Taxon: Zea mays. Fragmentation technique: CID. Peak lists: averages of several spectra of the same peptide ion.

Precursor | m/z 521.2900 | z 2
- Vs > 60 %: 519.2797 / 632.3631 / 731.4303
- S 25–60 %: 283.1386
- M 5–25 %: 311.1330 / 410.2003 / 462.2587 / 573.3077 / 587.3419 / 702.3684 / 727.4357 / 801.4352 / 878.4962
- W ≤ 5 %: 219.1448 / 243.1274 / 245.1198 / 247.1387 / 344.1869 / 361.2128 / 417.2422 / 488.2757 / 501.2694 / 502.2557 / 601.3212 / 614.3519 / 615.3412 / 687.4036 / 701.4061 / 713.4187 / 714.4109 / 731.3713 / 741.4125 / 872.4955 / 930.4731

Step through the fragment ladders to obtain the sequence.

Charge 2+ and m/z 521.2900 put the neutral mass of the precursor at 1040.565 Da.

With water plus a proton (19.018) as the starting point, the y ladder from the C-terminus reads:
y ion 361.2128: +342.1950 = a gap that may be R + W (this step gives no order)
y ion 462.2587: +101.0459 = T
y ion 519.2797: +57.0210 = G
y ion 632.3631: +113.0834 = L/I
y ion 731.4303: +99.0672 = V
y ion 878.4962: +147.0659 = F
Taking the last y ion from MH+ leaves 163.08 = Y

The b series goes from the N-terminus, and its starting value is a proton (1.007):
b2 311.1330: +310.1257 = a gap that may be F + Y (this step gives no order)
b3 410.2003: +99.0673 = V

These singly charged ions give only part of the sequence: YFVLGT{342.1950}. Leu and Ile weigh the same, so both are written L.

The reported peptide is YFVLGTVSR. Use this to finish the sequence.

The gap of 342.1950 is VSR, calculated 342.202.
The peptide's calculated mass is 1040.565 Da.

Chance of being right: 99%
What each peak is: 361.2128: y3+, 462.2587: y4+, 519.2797: y5+, 632.3631: y6+, 731.4303: y7+, 878.4962: y8+, 311.1330: b2+, 410.2003: b3+, 245.1198: y2-NH3+, 344.1869: y3-NH3+, 501.2694: y5-H2O+, 502.2557: y5-NH3+, 614.3519: y6-H2O+, 615.3412: y6-NH3+, 713.4187: y7-H2O+, 283.1386: a2+, 219.1448: int FV-CO, 247.1387: int FV, 417.2422: int FVLG